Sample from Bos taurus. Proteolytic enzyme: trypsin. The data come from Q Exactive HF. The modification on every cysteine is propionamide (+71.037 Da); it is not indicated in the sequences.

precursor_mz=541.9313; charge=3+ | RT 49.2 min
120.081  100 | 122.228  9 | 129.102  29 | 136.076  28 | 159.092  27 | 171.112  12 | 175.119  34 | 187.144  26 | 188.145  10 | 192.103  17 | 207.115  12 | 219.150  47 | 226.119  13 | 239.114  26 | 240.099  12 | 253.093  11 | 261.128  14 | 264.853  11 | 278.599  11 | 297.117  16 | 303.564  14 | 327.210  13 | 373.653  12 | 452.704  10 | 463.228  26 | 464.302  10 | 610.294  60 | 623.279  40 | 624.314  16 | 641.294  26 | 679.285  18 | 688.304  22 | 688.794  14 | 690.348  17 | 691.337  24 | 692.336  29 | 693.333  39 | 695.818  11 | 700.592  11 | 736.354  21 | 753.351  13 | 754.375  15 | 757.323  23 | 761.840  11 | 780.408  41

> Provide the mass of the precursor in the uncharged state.
1622.772 Da [(m/z − 1.00728) × 3].

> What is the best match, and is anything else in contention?
THDSVTILM(+15.99)FNSSR
Conf.: very high

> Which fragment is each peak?
immonium F: 120.081
y1: 175.119
b2: 239.114
HD internal: 253.093
LM(+15.99) internal: 261.128
y4: 463.228
y5: 610.294
b6-H2O: 623.279
b6: 641.294
y12²⁺: 693.333
b7-H2O: 736.354
y13-NH3²⁺: 753.351
b7: 754.375
y6: 757.323

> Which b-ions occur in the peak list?
b2, b6 and b7.

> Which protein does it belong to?
Uridine diphosphate glucose pyrophosphatase NUDT14 (NUDT14, Q05B60), residues 39 to 52.

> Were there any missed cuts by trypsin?
Zero missed sites.

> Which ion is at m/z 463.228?
The ion observed at m/z 463.228 is y4. It represents the last 4 residues (NSSR), charge 1+.